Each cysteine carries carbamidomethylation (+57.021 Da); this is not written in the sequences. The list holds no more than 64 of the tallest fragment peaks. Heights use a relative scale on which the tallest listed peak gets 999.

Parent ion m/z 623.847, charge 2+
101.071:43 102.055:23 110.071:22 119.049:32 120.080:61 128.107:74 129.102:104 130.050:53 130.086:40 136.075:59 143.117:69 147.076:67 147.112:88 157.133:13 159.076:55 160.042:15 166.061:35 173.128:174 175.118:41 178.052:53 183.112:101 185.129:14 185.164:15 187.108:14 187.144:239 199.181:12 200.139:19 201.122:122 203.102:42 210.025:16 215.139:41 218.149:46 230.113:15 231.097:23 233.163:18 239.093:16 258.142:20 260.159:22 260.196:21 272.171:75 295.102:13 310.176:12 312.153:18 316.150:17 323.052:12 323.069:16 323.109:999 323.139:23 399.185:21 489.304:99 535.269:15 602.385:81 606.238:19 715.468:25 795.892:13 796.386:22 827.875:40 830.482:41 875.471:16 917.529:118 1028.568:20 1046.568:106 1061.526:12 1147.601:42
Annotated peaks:
101.071: imm. Q
102.055: imm. E
129.102: y1-H2O
130.086: y1-NH3
147.112: y1
173.128: a2
183.112: b2-H2O
201.122: b2
260.196: y2
312.153: b3-H2O
316.150: internal SDI
399.185: b4-H2O
489.304: y4
602.385: y5
715.468: y6
917.529: y8
1046.568: y9
Interpretation: VTESDIITQIK (firm, 99%)
Mods: none; Theoretical neutral mass: 1245.6816 Da

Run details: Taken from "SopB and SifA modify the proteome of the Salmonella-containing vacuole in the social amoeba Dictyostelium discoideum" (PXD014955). Species in the dataset: Dictyostelium discoideum and Salmonella enterica subsp. enterica serovar Typhimurium str. 14028S. The sample: fraction: gel slice 2. Protease used: trypsin. The spectra come from Q Exactive, and fragmentation was by HCD.